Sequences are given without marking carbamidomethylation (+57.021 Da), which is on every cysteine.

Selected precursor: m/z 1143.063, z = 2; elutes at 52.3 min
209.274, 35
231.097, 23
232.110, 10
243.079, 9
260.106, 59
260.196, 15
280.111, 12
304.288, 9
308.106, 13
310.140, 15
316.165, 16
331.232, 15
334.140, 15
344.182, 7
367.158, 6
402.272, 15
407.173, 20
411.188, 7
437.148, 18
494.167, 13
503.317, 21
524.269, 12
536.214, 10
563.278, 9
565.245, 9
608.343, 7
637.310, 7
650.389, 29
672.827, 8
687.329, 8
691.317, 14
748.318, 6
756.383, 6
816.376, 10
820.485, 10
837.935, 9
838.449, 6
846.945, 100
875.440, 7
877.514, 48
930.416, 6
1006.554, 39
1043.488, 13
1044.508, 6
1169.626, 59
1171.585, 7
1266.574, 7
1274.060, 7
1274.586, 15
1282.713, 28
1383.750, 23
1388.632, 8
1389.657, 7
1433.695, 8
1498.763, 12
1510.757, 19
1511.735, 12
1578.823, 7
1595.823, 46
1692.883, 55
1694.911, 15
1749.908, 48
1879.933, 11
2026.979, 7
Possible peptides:
#1 VCFEGPPDTLYEGGIFTAALK [99%]
Mods: only the fixed ones | Formula: C105H157N23O32S | Calculated monoisotopic mass: 2284.1086 Da | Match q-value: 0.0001 | Organism: Toxoplasma gondii | Neutral mass: 2284.111 Da | Residues the ladder does not order: V1-C2, G14-I15, L20-K21
Peak annotations:
209.274, 35 (?)
231.097, 23 (?)
232.110, 10 (a2)
243.079, 9 (?)
260.106, 59 (b2)
260.196, 15 (y2)
280.111, 12 (int(CF-CO))
304.288, 9 (?)
308.106, 13 (int(CF))
310.140, 15 (int(PPD))
316.165, 16 (?)
331.232, 15 (y3)
334.140, 15 (int(FEG))
344.182, 7 (?)
367.158, 6 (int(GPPD))
402.272, 15 (y4)
407.173, 20 (b3)
411.188, 7 (int(PPDT))
437.148, 18 (int(CFE))
494.167, 13 (int(CFEG))
503.317, 21 (y5)
524.269, 12 (int(PPDTL))
536.214, 10 (b4)
563.278, 9 (?)
565.245, 9 (?)
608.343, 7 (?)
637.310, 7 (?)
650.389, 29 (y6)
672.827, 8 (?)
687.329, 8 (int(PPDTLY))
691.317, 14 (?)
748.318, 6 (?)
756.383, 6 (?)
816.376, 10 (?)
820.485, 10 (y8)
837.935, 9 (y16-H2O^2)
838.449, 6 (?)
846.945, 100 (y16^2)
875.440, 7 (?)
877.514, 48 (y9)
930.416, 6 (?)
1006.554, 39 (y10)
1043.488, 13 (?)
1044.508, 6 (?)
1169.626, 59 (y11)
1171.585, 7 (?)
1266.574, 7 (?)
1274.060, 7 (?)
1274.586, 15 (?)
1282.713, 28 (y12)
1383.750, 23 (y13)
1388.632, 8 (?)
1389.657, 7 (?)
1433.695, 8 (?)
1498.763, 12 (y14)
1510.757, 19 (?)
1511.735, 12 (?)
1578.823, 7 (y15-NH3)
1595.823, 46 (y15)
1692.883, 55 (y16)
1694.911, 15 (?)
1749.908, 48 (y17)
1879.933, 11 (?)
2026.979, 7 (?)

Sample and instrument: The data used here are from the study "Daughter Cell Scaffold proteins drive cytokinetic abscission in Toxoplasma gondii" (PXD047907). Species sampled: Toxoplasma gondii GT1. The study characterises Daughter Cell Scaffold proteins (DCS1, DCS2, PP2A-B2/DCS3) needed for cytokinetic abscission in Toxoplasma gondii tachyzoites. HA-tagged auxin-degradable strains and the parental Tir1 strain were used in anti-HA co-immunoprecipitations, with input and bound fractions analysed by mass spectrometry to find interacting partners. The sample: material: tachyzoites. Protease used: trypsin. Note that the instrument was Q Exactive.